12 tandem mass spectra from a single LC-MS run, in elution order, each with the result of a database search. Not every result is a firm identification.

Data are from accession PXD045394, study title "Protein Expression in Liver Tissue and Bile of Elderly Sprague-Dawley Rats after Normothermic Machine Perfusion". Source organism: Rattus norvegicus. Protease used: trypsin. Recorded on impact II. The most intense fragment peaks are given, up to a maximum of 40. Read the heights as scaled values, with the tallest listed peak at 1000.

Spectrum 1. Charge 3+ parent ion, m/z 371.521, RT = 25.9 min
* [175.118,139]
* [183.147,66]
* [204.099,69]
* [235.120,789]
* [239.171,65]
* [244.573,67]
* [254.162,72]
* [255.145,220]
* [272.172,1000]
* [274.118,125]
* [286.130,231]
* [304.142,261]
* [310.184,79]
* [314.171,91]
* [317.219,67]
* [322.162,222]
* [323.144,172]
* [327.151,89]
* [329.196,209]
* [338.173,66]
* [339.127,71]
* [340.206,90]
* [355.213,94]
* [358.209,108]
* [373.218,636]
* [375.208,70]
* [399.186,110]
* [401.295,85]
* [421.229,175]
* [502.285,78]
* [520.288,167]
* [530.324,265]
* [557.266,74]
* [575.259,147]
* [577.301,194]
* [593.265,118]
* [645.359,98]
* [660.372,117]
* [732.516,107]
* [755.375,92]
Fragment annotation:
175.118: y1+ +R
272.172: y2+ +P
373.218: y3+ +T
520.288: y4+ +F
577.301: y5+ +G
235.120: b2+ +HP
593.265: b6+
254.162: y2-H2O+
255.145: y2-NH3+
355.213: y3-H2O+
502.285: y4-H2O+
304.142: b3-H2O+
575.259: b6-H2O+
399.186: int(PSVD)
Best match: HPSVDGFTPR, probability 99%
Modified residues: none
Matched intensity: 58%
Backbone bonds with an ion: 6 of 9

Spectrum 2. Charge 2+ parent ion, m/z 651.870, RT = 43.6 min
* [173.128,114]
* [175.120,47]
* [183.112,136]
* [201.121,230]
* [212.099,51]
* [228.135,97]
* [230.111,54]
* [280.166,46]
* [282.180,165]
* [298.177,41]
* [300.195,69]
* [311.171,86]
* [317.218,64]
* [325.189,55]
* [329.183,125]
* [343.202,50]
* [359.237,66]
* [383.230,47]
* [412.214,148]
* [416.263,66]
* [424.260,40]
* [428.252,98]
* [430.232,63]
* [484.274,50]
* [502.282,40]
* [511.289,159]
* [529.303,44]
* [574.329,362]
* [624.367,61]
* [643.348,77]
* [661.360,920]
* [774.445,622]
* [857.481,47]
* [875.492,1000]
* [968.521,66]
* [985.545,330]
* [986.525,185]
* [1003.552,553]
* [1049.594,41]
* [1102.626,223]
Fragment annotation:
175.120: y1+ +R
359.237: y3+ +AL
416.263: y4+ +G
574.329: y6+ +GT
661.360: y7+ +S
774.445: y8+ +I
875.492: y9+ +T
1003.552: y10+ +Q
502.282: y10++
1102.626: y11+ +V
201.121: b2+ +VT
300.195: b3+ +V
428.252: b4+ +Q
529.303: b5+ +T
857.481: y9-H2O+
985.545: y10-H2O+
986.525: y10-NH3+
183.112: b2-H2O+
282.180: b3-H2O+
511.289: b5-H2O+
624.367: b6-H2O+
173.128: a2+
643.348: p-NH3++
228.135: int(VQ)
311.171: int(TVQ-H2O)
329.183: int(TVQ)
430.232: int(TVQT)
Best match: VTVQTISGTGALR, probability 99%
Modified residues: none
Matched intensity: 89%
Backbone bonds with an ion: 9 of 12

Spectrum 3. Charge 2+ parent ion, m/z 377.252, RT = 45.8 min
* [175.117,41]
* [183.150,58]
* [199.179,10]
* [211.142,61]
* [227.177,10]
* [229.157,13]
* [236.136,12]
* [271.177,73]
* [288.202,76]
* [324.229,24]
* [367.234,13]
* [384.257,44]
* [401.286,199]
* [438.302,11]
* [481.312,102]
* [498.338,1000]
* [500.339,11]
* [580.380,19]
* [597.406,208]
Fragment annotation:
175.117: y1+ +R
288.202: y2+ +I
401.286: y3+ +L
498.338: y4+ +P
597.406: y5+ +V
271.177: y2-NH3+
384.257: y3-NH3+
481.312: y4-NH3+
580.380: y5-NH3+
183.150: int(PL-CO)
199.179: int(LI-CO)
211.142: int(PL)
227.177: int(LI)
324.229: int(PLI)
Best match: GVVPLIR, probability 99%
Modified residues: none
Matched intensity: 97%
Backbone bonds with an ion: 5 of 6

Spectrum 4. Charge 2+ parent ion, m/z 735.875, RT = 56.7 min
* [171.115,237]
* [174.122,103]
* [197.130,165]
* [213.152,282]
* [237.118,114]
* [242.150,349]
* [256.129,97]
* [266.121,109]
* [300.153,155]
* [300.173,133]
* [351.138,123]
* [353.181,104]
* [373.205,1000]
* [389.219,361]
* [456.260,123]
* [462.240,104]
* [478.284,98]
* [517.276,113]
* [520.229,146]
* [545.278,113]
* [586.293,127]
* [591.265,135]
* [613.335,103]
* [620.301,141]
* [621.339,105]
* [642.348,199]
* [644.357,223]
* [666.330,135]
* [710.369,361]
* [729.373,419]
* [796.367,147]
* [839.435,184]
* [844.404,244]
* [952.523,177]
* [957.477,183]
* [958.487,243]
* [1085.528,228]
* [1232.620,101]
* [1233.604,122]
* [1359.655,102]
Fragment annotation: no ion series assigned
Best match: none found

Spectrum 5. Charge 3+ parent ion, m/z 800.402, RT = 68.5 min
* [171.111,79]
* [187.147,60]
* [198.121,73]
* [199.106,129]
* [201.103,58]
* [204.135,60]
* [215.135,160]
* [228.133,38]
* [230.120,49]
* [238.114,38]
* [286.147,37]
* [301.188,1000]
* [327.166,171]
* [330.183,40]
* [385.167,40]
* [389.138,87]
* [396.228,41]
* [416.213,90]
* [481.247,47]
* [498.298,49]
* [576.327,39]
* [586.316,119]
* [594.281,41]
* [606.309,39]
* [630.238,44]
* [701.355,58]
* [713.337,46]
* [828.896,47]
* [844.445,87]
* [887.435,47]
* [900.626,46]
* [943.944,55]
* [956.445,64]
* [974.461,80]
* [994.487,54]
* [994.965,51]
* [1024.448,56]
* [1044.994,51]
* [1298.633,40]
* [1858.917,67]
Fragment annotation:
204.135: y2+ +GK
301.188: y3+ +P
416.213: y4+ +D
586.316: y6+ +GL
701.355: y7+ +D
887.435: y8+ +W
974.461: y9+ +S
1858.917: y17+
215.135: b2+ +LT
956.445: y9-H2O+
187.147: a2+
199.106: int(TP)
228.133: int(QV)
327.166: int(PTQ)
Best match: LTPTQVMNRPSSISWDGLDPGK, probability 90%
Modified residues: none
Matched intensity: 62%
Backbone bonds with an ion: 9 of 21

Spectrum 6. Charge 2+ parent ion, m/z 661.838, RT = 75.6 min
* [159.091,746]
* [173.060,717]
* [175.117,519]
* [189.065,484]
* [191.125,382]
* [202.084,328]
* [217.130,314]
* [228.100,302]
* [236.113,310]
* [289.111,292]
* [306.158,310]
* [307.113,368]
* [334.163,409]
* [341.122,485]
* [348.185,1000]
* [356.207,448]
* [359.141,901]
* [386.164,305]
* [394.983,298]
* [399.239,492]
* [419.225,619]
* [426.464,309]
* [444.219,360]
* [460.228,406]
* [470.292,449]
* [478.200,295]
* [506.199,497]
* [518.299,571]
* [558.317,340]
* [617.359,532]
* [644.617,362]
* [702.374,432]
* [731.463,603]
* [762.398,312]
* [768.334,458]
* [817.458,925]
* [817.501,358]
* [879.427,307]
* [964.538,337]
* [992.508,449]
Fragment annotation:
348.185: y3+ +SNK
419.225: y4+ +A
518.299: y5+ +V
617.359: y6+ +V
964.538: y9+ +FSI
359.141: b3+ +GDW
506.199: b4+ +F
341.122: b3-H2O+
159.091: W immonium
Best match: GDWFSIVVASNK, probability 99%
Modified residues: none
Matched intensity: 31%
Backbone bonds with an ion: 6 of 11

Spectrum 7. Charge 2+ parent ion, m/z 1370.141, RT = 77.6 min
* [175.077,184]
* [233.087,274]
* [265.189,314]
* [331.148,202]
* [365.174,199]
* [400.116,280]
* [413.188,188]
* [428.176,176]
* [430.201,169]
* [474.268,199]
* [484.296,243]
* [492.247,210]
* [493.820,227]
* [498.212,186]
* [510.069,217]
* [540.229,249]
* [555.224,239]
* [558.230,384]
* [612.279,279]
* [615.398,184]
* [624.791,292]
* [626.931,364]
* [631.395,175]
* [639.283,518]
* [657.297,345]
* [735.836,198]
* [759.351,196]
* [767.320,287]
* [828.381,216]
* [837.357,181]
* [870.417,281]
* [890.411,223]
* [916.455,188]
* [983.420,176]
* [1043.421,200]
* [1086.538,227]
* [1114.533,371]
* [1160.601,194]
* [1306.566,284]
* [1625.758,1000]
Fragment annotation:
916.455: y7+
1625.758: y14+
558.230: b5+
657.297: b6+ +V
1114.533: b10+
540.229: b5-H2O+
639.283: b6-H2O+
983.420: b9-H2O+
428.176: int(SDQP)
Best match: EGELEVTDQLPGQSDQPWEQALNR, probability 55%

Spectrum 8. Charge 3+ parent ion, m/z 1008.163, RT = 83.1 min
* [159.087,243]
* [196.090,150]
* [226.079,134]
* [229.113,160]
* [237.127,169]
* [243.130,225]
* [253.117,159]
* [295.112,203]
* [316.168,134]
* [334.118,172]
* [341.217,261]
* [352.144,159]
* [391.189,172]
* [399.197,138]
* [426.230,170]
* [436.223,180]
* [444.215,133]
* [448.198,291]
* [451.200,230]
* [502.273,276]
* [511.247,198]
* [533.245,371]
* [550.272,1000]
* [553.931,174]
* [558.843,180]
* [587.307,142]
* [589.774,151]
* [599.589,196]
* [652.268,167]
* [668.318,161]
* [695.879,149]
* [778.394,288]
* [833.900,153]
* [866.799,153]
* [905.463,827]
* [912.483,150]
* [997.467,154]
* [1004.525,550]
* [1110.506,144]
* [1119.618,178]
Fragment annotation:
502.273: y5+
905.463: y10+
1004.525: y11+ +V
295.112: b2+ +(carb)-NH
451.200: b4+ +GV
550.272: b5+ +V
668.318: b12++
243.130: y5-NH3++
533.245: b5-NH3+
341.217: int(QLV)
Best match: (carb)-NHGVVMPDANKENTLNQLVGAAFGAAGQR, probability 30%

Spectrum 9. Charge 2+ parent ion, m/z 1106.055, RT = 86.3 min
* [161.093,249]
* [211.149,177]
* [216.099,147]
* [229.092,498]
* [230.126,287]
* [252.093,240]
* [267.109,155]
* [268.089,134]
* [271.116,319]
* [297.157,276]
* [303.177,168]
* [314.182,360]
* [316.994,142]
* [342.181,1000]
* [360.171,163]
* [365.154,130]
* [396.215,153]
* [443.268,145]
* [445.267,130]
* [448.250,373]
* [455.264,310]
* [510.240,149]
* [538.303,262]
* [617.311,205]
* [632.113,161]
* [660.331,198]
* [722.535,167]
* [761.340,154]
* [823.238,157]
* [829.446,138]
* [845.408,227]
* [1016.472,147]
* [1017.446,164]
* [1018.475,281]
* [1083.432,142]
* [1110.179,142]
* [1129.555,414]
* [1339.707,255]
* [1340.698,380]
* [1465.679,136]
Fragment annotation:
448.250: y4+
660.331: y6+ +PD
845.408: y9+ +GGA
1016.472: y11+ +GN
1129.555: y12+ +I
229.092: b2+ +(carb)-GQ
455.264: b4+ +IL
314.182: a3+
Best match: (carb)-GQILTMANPIIGNGGAPDTTAR, probability 40%

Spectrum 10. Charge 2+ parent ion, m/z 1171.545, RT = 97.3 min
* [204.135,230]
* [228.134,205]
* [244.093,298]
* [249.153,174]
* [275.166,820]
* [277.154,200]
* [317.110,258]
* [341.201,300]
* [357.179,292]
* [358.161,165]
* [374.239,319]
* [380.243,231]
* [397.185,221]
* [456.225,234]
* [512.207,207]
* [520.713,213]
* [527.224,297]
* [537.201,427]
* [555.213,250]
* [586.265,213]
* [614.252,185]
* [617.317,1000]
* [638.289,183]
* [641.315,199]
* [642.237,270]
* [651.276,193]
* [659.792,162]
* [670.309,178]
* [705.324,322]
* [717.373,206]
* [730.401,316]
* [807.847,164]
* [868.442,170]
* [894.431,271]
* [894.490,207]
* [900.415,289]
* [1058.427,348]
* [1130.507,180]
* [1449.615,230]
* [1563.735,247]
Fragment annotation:
204.135: y2+ +GK
275.166: y3+ +A
374.239: y4+ +V
617.317: y6+ +NE
730.401: y7+ +L
894.431: y16++
317.110: b3+ +(carb)-DGT
555.213: b5+ +TH
642.237: b6+ +S
1058.427: b10+
586.265: b11++ +L
659.792: b12++ +F
1449.615: b13+ +M
537.201: b5-H2O+
520.713: b10-H2O++
277.154: int(YL)
Best match: (carb)-DGTTHSTSLDLFMYLNEVAGK, probability 75%

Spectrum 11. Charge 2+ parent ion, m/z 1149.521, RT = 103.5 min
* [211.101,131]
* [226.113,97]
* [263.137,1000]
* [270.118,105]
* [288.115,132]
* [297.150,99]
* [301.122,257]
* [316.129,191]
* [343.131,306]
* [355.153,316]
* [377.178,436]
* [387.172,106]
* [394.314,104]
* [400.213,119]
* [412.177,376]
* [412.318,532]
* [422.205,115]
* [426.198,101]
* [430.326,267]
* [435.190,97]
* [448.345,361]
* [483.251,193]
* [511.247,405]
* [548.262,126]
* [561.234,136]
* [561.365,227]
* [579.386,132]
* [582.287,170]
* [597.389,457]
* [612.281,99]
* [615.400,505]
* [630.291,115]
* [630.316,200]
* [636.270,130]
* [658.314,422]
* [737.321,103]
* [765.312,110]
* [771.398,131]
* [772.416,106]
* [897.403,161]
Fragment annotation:
263.137: y2+ +PF
377.178: y3+ +N
316.129: b2+ +EW
387.172: b3+ +A
612.281: b6+ +PGA
897.403: b9+ +EGV
511.247: int(PGAEGV)
Best match: EWAPGAEGVFLTGEFSGWNPF, probability 70%

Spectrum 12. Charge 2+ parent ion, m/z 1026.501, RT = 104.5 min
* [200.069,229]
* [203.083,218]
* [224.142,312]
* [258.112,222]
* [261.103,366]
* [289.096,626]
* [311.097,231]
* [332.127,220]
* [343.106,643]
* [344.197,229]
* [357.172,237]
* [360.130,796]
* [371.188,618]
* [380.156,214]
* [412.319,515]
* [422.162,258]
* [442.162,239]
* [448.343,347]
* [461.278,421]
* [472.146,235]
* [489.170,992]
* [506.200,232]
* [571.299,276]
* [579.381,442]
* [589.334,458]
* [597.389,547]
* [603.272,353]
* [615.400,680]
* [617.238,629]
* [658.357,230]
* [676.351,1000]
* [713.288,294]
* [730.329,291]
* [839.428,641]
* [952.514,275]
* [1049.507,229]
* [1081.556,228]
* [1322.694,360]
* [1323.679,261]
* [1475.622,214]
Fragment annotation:
461.278: y4+
589.334: y5+ +Q
676.351: y6+ +S
839.428: y7+ +Y
952.514: y8+ +I
1081.556: y9+ +E
1322.694: y11+ +IQ
289.096: b2+ +(carb)-NM
360.130: b3+ +A
489.170: b4+ +E
617.238: b5+ +Q
730.329: b6+ +I
344.197: y3-H2O+
658.357: y6-H2O+
343.106: b3-NH3+
472.146: b4-NH3+
713.288: b6-NH3+
261.103: a2+
332.127: int(MAE)
Best match: (carb)-NMAEQIIQEIYSQVQSK, probability 85%
Modified residues: carbamylation on the N-terminus
Matched intensity: 57%
Backbone bonds with an ion: 11 of 16